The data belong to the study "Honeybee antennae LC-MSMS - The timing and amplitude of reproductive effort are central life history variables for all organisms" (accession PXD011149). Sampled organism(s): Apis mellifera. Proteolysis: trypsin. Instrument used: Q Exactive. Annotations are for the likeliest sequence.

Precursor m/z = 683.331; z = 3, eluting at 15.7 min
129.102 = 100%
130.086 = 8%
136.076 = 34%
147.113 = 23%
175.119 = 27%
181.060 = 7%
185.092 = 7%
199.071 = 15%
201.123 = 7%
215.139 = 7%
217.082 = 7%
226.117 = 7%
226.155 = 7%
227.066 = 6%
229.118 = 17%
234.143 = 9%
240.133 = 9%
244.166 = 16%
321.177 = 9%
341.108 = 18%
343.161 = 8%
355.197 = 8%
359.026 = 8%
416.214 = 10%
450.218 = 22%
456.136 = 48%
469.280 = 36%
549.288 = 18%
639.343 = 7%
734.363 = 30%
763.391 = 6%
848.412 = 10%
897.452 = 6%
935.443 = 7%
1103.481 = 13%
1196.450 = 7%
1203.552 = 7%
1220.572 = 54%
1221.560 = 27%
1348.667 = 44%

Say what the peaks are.
y1 (147.11) | y2 (234.14) | y3 (321.18) | y4 (450.22) | y5 (549.29) | y7 (734.36) | y8 (848.41) | y9 (935.44) | y12 (1220.57) | y13 (1348.67) | y1-H2O (129.10) | y1-NH3 (130.09) | y12-NH3 (1203.55) | b2-H2O (227.07) | b3-H2O (341.11) | b4-H2O (456.14) | a2 (217.08) | int PS (185.09) | int DL-CO (201.12) | int KP (226.16) | int DL (229.12) | int NDL (343.16)

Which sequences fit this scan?
EDNDLIKPSTSNGQVESSK
Estimated probability: 99%
Not ruled out: nothing close